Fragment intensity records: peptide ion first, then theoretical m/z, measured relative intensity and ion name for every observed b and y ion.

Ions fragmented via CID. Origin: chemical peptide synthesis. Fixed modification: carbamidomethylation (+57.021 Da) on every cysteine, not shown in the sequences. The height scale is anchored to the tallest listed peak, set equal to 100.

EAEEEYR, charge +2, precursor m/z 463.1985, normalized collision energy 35
• (588.2148, 100) "b5"
• (338.1823, 62) "y2"
• (175.1190, 39) "y1"
• (596.2675, 39) "y4"
• (201.0870, 20) "b2"
• (751.2781, 15) "b6"
• (363.1587, 12) "y5²⁺"
• (796.3472, 12) "y6"
• (725.3101, 12) "y5"
• (298.6374, 9) "y4²⁺"
• (467.2249, 7) "y3"
• (330.1296, 2) "b3"

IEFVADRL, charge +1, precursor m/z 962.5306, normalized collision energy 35
• (849.4465, 100) "y7"
• (720.4039, 69) "y6"
• (831.4359, 24) "b7"
• (288.2030, 13) "y2"
• (390.2024, 6) "b3"
• (675.3348, 2) "b6"
• (560.3079, 2) "b5"
• (489.2708, 2) "b4"
• (573.3355, 2) "y5"
• (474.2671, 1) "y4"
• (403.2299, 1) "y3"

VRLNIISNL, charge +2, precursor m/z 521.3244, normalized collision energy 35
• (455.7771, 100) "b8²⁺"
• (709.4719, 44) "b6"
• (446.2609, 27) "y4"
• (333.1768, 22) "y3"
• (596.3879, 18) "b5"
• (796.5040, 14) "b7"
• (910.5469, 11) "b8"
• (246.1448, 7) "y2"
• (398.7556, 5) "b7²⁺"
• (256.1768, 3) "b2"
• (483.3038, 3) "b4"
• (355.2396, 3) "b6²⁺"
• (786.4720, 2) "y7"
• (559.3450, 2) "y5"
• (369.2609, 1) "b3"
• (242.1555, 1) "b4²⁺"
• (673.3879, 1) "y6"
• (471.7902, 1) "y8²⁺"
• (942.5731, 1) "y8"

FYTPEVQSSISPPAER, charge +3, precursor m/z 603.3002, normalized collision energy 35
• (656.3362, 100) "y6"
• (569.3042, 87) "y5"
• (328.6718, 36) "y6²⁺"
• (285.1557, 23) "y5²⁺"
• (472.2458, 19) "y9²⁺"
• (472.2514, 19) "y4"
• (865.4091, 13) "b7"
• (769.4203, 10) "y7"
• (385.2138, 7) "y7²⁺"
• (698.8570, 5) "y13²⁺"
• (737.3505, 5) "b6"
• (536.2751, 4) "y10²⁺"
• (509.2395, 4) "b4"
• (311.1390, 4) "b2"
• (650.3306, 3) "y12²⁺"
• (412.1867, 3) "b3"
• (749.3808, 3) "y14²⁺"
• (856.4523, 2) "y8"
• (375.1987, 2) "y3"
• (830.9125, 2) "y15²⁺"
• (1152.5571, 2) "b10"
• (428.7298, 2) "y8²⁺"
• (236.6293, 1) "y4²⁺"
• (943.4843, 1) "y9"
• (304.1616, 1) "y2"
• (1039.4731, 1) "b9"
• (1239.5892, 1) "b11"
• (175.1190, 1) "y1"
• (188.1030, 1) "y3²⁺"
• (952.4411, 1) "b8"
• (1071.5430, 1) "y10"

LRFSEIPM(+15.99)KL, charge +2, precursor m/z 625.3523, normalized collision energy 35
• (746.4117, 100) "y6"
• (746.4196, 100) "b6"
• (504.2850, 50) "y4"
• (504.2929, 50) "b4"
• (559.8050, 39) "b9²⁺"
• (990.5077, 29) "b8"
• (568.8102, 24) "y9²⁺"
• (633.3355, 24) "b5"
• (617.3691, 14) "y5"
• (260.1969, 13) "y2"
• (495.7575, 10) "b8²⁺"
• (309.1882, 6) "y5²⁺"
• (422.2398, 5) "b7²⁺"
• (407.2323, 4) "y3"
• (1118.6027, 3) "b9"
• (417.2255, 3) "y7²⁺"
• (417.2609, 3) "b3"
• (843.4723, 3) "b7"
• (980.5121, 3) "y8"
• (270.1924, 2) "b2"
• (317.1714, 1) "b5²⁺"
• (1136.6133, 1) "y9"

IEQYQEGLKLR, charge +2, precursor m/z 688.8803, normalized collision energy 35
• (567.8170, 100) "y9²⁺"
• (1006.5680, 85) "y8"
• (632.3383, 74) "y10²⁺"
• (843.5047, 70) "y7"
• (586.4035, 69) "y5"
• (715.4461, 63) "y6"
• (1134.6266, 37) "y9"
• (416.2980, 29) "y3"
• (371.1925, 26) "b3"
• (1202.6416, 21) "b10"
• (288.2030, 18) "y2"
• (534.2559, 15) "b4"
• (243.1339, 15) "b2"
• (662.3144, 14) "b5"
• (961.4625, 14) "b8"
• (791.3570, 12) "b6"
• (503.7876, 11) "y8²⁺"
• (529.3820, 9) "y4"
• (1089.5575, 6) "b9"
• (848.3785, 6) "b7"
• (422.2560, 3) "y7²⁺"
• (601.8244, 3) "b10²⁺"
• (1263.6692, 2) "y10"
• (293.7054, 2) "y5²⁺"
• (358.2267, 2) "y6²⁺"
• (545.2824, 2) "b9²⁺"

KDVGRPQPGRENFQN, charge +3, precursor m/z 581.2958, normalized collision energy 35
• (807.3744, 100) "y6"
• (807.3926, 100) "y14²⁺"
• (749.8791, 36) "y13²⁺"
• (741.3840, 23) "b13²⁺"
• (805.4133, 17) "b14²⁺"
• (700.3449, 11) "y12²⁺"
• (522.2307, 10) "y4"
• (961.4486, 4) "y8"
• (391.2194, 2) "b7²⁺"
• (244.1292, 2) "b2"
• (481.2279, 2) "y8²⁺"
• (667.8499, 2) "b12²⁺"
• (610.8284, 2) "b11²⁺"
• (556.3202, 2) "b5"
• (781.4315, 1) "b7"
• (593.7836, 1) "y10²⁺"
• (651.2733, 1) "y5"
• (653.3729, 1) "b6"
• (546.3071, 1) "b10²⁺"
• (343.1976, 1) "b3"
• (1186.5599, 1) "y10"
• (671.8342, 1) "y11²⁺"
• (261.1194, 1) "y2"
• (439.7458, 1) "b8²⁺"
• (327.1901, 1) "b6²⁺"
• (864.3959, 1) "y7"
• (408.1878, 1) "y3"
• (278.6637, 1) "b5²⁺"
• (545.2573, 1) "y9²⁺"
• (400.2191, 1) "b4"
• (878.4843, 1) "b8"
• (432.7016, 1) "y7²⁺"
• (1091.6068, 1) "b10"

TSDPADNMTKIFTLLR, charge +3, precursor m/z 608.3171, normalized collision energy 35
• (760.4187, 100) "y13²⁺"
• (817.9322, 95) "y14²⁺"
• (587.2308, 25) "b6"
• (587.7740, 25) "b11²⁺"
• (502.3347, 9) "y4"
• (861.4482, 9) "y15²⁺"
• (649.4032, 8) "y5"
• (304.1139, 8) "b3"
• (676.3738, 6) "y11²⁺"
• (618.8603, 6) "y10²⁺"
• (762.4872, 5) "y6"
• (496.3186, 5) "y8²⁺"
• (661.3083, 4) "b12²⁺"
• (531.2321, 4) "b10²⁺"
• (768.3741, 4) "b14²⁺"
• (472.2038, 3) "b5"
• (711.8321, 3) "b13²⁺"
• (711.8923, 3) "y12²⁺"
• (401.1667, 3) "b4"
• (401.2871, 3) "y3"
• (189.0870, 3) "b2"
• (445.7947, 2) "y7²⁺"
• (288.2030, 2) "y2"
• (701.2737, 2) "b7"
• (832.3141, 1) "b8"
• (1061.4568, 1) "b10"
• (933.3618, 1) "b9"
• (991.6299, 1) "y8"
• (325.2052, 1) "y5²⁺"
• (890.5822, 1) "y7"
• (201.1472, 1) "y3²⁺"
• (1321.6093, 1) "b12"
• (1174.5409, 1) "b11"
• (1122.6704, 1) "y9"
• (175.1190, 1) "y1"
• (1236.7133, 1) "y10"

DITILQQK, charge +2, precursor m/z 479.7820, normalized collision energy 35
• (730.4457, 100) "y6"
• (516.3140, 38) "y4"
• (229.1183, 27) "b2"
• (629.3981, 19) "y5"
• (403.2299, 19) "y3"
• (556.3341, 16) "b5"
• (443.2500, 16) "b4"
• (330.1660, 14) "b3"
• (365.7265, 13) "y6²⁺"
• (812.4512, 5) "b7"
• (684.3926, 4) "b6"
• (275.1714, 4) "y2"
• (147.1128, 1) "y1"
• (422.2686, 1) "y7²⁺"
• (315.2027, 1) "y5²⁺"
• (843.5298, 1) "y7"